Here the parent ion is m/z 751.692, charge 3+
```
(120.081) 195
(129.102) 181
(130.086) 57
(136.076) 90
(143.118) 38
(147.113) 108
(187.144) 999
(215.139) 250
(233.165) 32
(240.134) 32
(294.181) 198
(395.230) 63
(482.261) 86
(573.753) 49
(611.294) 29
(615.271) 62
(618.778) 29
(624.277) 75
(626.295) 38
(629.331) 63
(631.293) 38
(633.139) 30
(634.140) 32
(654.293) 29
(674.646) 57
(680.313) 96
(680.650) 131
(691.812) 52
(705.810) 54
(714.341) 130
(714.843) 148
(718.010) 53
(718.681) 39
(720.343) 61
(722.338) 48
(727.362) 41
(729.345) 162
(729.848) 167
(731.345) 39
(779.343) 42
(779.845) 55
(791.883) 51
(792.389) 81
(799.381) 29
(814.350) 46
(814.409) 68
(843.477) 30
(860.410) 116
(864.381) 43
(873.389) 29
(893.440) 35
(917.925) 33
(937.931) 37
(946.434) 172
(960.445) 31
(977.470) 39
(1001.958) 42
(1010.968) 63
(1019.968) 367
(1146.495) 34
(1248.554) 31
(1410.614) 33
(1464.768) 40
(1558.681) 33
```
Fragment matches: y1+ +K at 147.113, y2+ +F at 294.181, y3+ +T at 395.230, y4+ +S at 482.261, y5+ +F at 629.331, y6+ +Y at 792.389, y7+ +T at 893.440, y11++ at 727.362, y12++ +E at 791.883, y13++ +H at 860.410, y14++ +D at 917.925, y15++ +G at 946.434, y15+++ at 631.293, y16++ +F at 1019.968, y16+++ at 680.313, y17+++ +L at 718.010, b2+ +TL at 215.139, b12++ at 731.345, y1-H2O+ at 129.102, y1-NH3+ at 130.086, y16-H2O++ at 1010.968, b12-H2O++ at 722.338, a2+ at 187.144, immonium F at 120.081, immonium Y at 136.076, y16+++ 13C at 680.650
Ranking:
#1 TLFGDHERFEQTYFSTFK - 99%
PTMs: none | Chemical formula: C105H145N25O31 | Theoretical neutral mass: 2252.0538 Da | Explained intensity: 65% | Bonds covered: 14 of 17 | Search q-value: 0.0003 | Species: Escherichia coli | Observed mass: 2252.054 Da | Residues whose order the peaks leave open: R8-Q11

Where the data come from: Sample from Escherichia coli. The study develops a neural network (xiRT) to predict chromatographic retention times of crosslinked peptides and uses them to rescore crosslink identifications. Data come from a DSS-crosslinked E. coli lysate separated by SEC, SCX, hSAX and reversed-phase chromatography, and from a crosslinked Fanconi anaemia monoubiquitin ligase complex separated by SCX and reversed phase. Sample conditions: material: Fanconi anaemia monoubiquitin ligase complex; extract: SCX fractionation; fraction: SCX 25 to 28. Digestion protease: trypsin. Spectrometer: Q Exactive.